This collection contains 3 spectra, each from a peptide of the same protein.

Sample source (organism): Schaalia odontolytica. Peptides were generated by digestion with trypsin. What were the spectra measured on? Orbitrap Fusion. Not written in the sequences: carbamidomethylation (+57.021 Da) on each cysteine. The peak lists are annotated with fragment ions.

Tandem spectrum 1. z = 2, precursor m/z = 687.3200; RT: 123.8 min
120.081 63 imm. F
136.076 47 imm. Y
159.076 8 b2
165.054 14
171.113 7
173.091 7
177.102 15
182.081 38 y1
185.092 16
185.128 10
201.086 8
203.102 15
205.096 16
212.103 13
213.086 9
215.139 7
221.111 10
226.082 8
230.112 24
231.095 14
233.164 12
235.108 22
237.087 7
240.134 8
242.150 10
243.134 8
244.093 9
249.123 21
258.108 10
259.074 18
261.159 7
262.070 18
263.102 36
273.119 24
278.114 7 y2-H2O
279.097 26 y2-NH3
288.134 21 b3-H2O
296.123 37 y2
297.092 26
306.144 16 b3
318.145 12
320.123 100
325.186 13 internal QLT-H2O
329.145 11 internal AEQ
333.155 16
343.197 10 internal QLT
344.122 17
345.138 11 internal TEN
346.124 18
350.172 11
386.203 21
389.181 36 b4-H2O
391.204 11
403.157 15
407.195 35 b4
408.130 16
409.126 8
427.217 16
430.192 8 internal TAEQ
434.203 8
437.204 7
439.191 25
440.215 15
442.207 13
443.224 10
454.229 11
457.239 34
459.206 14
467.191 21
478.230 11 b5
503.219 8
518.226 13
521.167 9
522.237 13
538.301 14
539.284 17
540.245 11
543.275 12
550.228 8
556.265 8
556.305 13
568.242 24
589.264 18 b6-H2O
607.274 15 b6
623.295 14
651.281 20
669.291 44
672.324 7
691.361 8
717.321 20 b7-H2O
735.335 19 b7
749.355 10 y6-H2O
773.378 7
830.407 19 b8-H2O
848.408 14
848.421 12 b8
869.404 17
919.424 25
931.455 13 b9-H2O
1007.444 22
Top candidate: ASFTAEQLTENY
Conf.: good

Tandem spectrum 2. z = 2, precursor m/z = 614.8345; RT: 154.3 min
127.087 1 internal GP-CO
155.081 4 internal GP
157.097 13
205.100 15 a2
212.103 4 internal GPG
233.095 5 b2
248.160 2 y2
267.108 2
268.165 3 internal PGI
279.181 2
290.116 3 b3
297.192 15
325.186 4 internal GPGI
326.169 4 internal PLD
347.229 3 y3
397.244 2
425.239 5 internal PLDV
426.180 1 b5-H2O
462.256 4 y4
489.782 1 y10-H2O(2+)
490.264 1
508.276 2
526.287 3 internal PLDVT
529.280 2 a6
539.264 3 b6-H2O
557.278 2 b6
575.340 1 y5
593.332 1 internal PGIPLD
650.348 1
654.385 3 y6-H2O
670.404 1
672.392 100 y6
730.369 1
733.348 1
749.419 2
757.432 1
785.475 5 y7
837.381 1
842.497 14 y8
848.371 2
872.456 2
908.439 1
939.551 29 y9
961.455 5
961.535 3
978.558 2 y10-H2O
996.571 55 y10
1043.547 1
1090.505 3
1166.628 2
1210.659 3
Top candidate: TMGPGIPLDVTK
Conf.: firm

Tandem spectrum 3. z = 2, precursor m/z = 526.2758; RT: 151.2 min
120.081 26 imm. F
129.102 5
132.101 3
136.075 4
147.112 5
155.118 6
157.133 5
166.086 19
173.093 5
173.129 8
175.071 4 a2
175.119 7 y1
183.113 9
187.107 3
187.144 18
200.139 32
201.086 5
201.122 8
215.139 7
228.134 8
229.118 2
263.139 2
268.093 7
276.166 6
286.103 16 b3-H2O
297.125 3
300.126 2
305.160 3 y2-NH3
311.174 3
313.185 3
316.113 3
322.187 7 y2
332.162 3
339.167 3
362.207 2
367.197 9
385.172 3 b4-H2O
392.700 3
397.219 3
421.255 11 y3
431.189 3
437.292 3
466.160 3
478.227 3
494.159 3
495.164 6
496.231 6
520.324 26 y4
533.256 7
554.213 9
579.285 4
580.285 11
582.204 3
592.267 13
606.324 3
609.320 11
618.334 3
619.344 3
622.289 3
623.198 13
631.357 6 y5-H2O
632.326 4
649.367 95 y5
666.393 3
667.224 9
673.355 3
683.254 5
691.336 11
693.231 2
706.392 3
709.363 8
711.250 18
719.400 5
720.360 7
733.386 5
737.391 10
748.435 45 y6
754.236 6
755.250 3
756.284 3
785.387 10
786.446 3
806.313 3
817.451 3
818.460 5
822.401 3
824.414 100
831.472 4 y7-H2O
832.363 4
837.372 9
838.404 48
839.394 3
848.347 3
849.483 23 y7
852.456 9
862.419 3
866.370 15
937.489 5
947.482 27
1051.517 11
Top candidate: DSTVEVVFR
Conf.: firm

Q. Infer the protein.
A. Large ribosomal subunit protein uL1 (rplA, A0A857AAS6).

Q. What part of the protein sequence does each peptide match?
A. DSTVEVVFR (39-47), ASFTAEQLTENY (178-189), TMGPGIPLDVTK (217-228).

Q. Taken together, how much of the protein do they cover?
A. Sequence coverage: 33/235 residues, 14%.